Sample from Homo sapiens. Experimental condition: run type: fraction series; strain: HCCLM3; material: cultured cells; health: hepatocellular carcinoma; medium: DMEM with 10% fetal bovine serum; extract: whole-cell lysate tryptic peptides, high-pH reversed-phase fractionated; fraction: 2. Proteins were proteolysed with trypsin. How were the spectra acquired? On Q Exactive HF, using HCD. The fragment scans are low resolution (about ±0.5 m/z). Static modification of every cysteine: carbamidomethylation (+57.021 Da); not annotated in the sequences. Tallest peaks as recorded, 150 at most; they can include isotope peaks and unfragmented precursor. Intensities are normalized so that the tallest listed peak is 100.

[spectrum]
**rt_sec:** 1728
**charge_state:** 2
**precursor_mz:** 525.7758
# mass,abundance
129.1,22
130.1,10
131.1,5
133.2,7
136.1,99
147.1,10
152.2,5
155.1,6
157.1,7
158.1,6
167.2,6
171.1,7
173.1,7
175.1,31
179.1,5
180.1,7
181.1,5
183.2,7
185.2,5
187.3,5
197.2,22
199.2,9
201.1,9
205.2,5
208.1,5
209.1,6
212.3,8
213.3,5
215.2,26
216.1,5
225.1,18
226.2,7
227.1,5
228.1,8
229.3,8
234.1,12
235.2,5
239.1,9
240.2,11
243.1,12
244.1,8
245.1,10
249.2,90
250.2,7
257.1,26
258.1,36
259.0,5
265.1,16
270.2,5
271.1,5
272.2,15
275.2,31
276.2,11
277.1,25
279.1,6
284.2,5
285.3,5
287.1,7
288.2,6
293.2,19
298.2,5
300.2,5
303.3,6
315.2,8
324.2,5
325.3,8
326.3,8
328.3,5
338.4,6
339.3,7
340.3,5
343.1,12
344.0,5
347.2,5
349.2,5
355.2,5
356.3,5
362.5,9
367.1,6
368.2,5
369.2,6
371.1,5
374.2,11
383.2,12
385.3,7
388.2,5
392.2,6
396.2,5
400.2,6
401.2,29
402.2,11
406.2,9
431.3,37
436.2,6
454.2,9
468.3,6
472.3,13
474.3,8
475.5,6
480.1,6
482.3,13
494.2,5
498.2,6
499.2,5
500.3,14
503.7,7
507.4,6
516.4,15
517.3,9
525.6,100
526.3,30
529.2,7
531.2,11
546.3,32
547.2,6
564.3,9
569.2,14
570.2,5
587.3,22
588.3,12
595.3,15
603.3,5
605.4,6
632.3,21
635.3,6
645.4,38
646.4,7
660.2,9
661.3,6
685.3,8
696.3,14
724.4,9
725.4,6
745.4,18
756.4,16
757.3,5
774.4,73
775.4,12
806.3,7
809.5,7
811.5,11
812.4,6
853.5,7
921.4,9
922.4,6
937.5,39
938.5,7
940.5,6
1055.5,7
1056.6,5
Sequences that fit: {"IYEVDGVQK": "99%"}
Mods: none; Precursor mass error: -2.2 ppm; Matched intensity: 34%; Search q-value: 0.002; Protein: Kinesin-like protein KIF16B (KIF16B, Q96L93); Protein positions: 1078-1086; Precursor neutral mass: 1049.537 Da
Peaks accounted for: 136.1 = Imm-Y | 249.2 = a2 | 774.4 = y7 | 937.5 = y8 | 645.4 = y6 | 431.3 = y4 | 258.1 = y2-17 | 546.3 = y5 | 275.2 = y2 | 257.1 = y2-18 | 277.1 = b2 | 129.1 = y1-18 | 756.4 = y7-18 | 775.4 = y7 M+1 | 374.2 = y3 | 147.1 = y1 | 406.2 = b3 | 938.5 = y8 M+1 | 646.4 = y6 M+1 | 547.2 = y5 M+1 | 388.2 = b3-18